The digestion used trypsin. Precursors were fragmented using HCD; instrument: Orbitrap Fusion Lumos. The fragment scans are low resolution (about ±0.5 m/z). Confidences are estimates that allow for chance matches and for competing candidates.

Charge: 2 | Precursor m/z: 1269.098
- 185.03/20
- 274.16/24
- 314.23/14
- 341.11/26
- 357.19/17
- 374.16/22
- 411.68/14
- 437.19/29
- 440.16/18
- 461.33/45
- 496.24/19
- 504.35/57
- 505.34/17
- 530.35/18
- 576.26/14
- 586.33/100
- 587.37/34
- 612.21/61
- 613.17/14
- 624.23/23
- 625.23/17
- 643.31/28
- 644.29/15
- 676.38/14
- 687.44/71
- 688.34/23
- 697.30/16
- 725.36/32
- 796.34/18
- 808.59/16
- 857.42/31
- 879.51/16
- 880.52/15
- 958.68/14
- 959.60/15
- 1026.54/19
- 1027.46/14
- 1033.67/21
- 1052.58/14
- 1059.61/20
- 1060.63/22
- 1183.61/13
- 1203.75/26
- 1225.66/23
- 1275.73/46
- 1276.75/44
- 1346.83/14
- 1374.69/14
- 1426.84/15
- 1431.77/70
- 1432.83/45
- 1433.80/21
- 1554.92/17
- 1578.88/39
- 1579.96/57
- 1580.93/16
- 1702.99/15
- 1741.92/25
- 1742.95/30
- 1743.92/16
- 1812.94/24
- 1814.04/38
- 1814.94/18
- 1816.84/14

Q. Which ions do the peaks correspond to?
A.
y5	586.33
y6	687.44
y14	1431.77
b5	612.21
y12	1275.73
b4	461.33
y14 iso1	1432.83
y12 iso1	1276.75
y15	1578.88
y5 iso1	587.37
b6	725.36
y8	857.42
y16 iso1	1742.95
y16	1741.92
y17	1812.94
y6 iso1	688.34
y3	374.16
b2-H2O	185.03
y10	1059.61
b7	796.34
y3-NH3	357.19
a6	697.30
b8	959.60
y13	1374.69
b3-H2O	314.23
b5 iso1	613.17
y9	958.68

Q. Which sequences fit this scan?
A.
#1 TTEEC(+47.98)LAYFGVSETTGLTPDQVK	90%

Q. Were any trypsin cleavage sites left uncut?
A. The peptide contains none.